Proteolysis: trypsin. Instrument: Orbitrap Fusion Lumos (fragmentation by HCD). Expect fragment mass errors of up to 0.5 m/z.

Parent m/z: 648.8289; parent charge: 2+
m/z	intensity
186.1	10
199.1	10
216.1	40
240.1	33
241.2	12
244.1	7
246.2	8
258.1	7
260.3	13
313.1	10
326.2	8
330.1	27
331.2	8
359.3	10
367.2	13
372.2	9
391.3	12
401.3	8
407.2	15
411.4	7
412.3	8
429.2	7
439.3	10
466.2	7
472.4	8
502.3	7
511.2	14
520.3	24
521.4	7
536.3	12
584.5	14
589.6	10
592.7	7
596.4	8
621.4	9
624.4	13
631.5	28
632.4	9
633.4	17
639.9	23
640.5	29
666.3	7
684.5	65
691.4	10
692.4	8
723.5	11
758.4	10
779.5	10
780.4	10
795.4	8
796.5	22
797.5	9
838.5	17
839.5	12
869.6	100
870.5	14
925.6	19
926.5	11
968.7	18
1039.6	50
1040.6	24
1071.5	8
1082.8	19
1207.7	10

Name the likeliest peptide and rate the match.
EKNEYIEMIK (99%)

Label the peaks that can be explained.
260.3,y2 +IK
391.3,y3 +M
520.3,y4 +E
633.4,y5 +I
796.5,y6 +Y
925.6,y7 +E
1039.6,y8 +N
584.5,y9(2+) +K
258.1,b2 +EK
372.2,b3 +N
502.3,y4-18
779.5,y6-17
240.1,b2-18
639.9,prec-18(2+)
521.4,y4 isotope
797.5,y6 isotope
926.5,y7 isotope
1040.6,y8 isotope

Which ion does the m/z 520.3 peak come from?
m/z 520.3 is labelled y4, which refers to the last 4 residues (EMIK), charge 1+.

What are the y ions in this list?
y2, y3, y4, y5, y6, y7, y8 and y9.